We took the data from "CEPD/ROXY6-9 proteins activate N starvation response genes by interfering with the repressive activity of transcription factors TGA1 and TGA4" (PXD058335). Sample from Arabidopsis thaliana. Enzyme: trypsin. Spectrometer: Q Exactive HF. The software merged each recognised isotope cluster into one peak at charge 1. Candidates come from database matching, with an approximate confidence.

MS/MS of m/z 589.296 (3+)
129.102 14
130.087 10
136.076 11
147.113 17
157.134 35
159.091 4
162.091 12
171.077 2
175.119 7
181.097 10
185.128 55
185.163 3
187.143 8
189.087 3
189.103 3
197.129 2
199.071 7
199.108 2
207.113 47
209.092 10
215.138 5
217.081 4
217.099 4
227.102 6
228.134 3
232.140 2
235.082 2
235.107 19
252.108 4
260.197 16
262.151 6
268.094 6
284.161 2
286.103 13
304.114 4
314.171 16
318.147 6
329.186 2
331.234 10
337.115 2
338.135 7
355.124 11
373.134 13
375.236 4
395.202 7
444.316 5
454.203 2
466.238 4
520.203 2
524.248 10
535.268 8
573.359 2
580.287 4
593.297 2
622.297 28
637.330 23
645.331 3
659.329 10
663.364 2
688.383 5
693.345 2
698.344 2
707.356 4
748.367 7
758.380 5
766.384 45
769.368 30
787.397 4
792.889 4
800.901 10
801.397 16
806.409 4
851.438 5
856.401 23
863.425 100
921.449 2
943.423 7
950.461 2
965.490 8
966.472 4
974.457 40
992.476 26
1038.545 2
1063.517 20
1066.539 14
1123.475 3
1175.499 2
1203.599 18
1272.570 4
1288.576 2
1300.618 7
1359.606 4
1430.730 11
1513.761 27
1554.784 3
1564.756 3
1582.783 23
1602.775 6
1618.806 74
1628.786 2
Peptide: FSTLNHTNYS[+27.9949]ELALK
How sure: 0.90
Alternatives: none found
Modified residues: formylation on S10 | Chemical formula: C79H120N20O26 | Calculated mass: 1764.8683 Da | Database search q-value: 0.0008 | Measured neutral mass: 1764.866 Da | Residues whose order the peaks leave open: none
Peak annotations:
y1-18 129.102
y1-17 130.087
immonium Y 136.076
y1 147.113
a2 207.113
b2-18 217.099
b2 235.107
y2 260.197
internal ELA 314.171
b3-18 318.147
y3 331.234
y4 444.316
internal TLNH 466.238
y5 573.359
y10-18^2 593.297
y11^2 659.329
y6 688.383
y12-17^2 707.356
y13^2 766.384
y14-18^2 800.901
b7 801.397
y7 851.438
y8 965.490
y9 1066.539
b10-18 1175.499
y10 1203.599
y11-17 1300.618
y12 1430.730
y13-18 1513.761
y14 1618.806